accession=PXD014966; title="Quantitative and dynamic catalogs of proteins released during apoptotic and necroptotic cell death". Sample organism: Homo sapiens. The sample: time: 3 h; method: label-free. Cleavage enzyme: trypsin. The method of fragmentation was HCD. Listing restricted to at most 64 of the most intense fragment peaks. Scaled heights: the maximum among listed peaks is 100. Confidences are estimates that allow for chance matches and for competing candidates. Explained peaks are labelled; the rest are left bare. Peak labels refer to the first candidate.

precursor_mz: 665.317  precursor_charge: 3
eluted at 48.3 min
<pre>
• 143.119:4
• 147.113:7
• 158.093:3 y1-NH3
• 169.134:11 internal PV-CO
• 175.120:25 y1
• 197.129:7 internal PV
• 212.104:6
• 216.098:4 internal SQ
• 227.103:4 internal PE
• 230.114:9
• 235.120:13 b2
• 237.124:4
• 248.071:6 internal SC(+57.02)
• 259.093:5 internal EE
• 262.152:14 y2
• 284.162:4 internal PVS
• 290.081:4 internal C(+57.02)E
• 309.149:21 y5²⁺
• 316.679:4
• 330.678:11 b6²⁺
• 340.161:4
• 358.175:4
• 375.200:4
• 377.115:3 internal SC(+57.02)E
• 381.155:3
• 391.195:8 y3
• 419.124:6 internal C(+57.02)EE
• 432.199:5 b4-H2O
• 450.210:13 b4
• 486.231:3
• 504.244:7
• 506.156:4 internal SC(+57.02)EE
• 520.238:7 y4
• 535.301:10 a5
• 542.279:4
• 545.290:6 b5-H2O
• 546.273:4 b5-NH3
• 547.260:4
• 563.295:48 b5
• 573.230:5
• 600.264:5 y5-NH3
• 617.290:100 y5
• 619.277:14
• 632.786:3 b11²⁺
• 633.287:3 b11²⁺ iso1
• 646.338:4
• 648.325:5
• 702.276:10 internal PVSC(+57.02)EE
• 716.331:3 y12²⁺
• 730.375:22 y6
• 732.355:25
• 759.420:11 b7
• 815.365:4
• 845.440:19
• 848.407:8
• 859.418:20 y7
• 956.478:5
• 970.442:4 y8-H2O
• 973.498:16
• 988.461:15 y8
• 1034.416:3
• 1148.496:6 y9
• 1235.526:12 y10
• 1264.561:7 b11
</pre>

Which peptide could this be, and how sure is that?
PHSQIPVSC(+57.02)EELPEESR
Assignment confidence: 99%

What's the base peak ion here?
At m/z 617.290 the ion is y5, which denotes the last 5 residues (PEESR), charge 1+.

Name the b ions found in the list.
b2, b4, b5, b6, b7 and b11.

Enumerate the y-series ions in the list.
y1, y2, y3, y4, y5, y6, y7, y8, y9, y10 and y12.